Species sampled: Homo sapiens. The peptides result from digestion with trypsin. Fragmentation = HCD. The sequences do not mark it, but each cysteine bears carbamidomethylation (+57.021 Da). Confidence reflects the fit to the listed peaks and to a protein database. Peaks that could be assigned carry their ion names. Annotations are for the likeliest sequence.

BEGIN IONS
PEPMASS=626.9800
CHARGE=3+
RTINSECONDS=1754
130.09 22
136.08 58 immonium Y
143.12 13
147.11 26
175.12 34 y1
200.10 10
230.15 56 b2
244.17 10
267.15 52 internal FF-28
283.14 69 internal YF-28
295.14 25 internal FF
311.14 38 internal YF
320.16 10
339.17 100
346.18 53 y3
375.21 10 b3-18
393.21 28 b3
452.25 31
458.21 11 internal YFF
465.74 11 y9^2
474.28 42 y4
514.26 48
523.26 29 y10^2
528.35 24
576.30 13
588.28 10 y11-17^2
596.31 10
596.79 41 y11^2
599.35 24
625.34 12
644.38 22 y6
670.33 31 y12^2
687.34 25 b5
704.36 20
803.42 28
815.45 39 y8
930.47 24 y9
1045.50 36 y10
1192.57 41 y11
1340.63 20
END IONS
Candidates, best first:
1. TKYFFFDDGNGLKGNR (confidence 90%)
Modified residues: none; Chemical formula: C86H123N23O25; Monoisotopic mass: 1877.9060 Da; Share of listed intensity explained: 65%; Backbone bonds with an ion: 11 of 15; Neutral mass: 1877.918 Da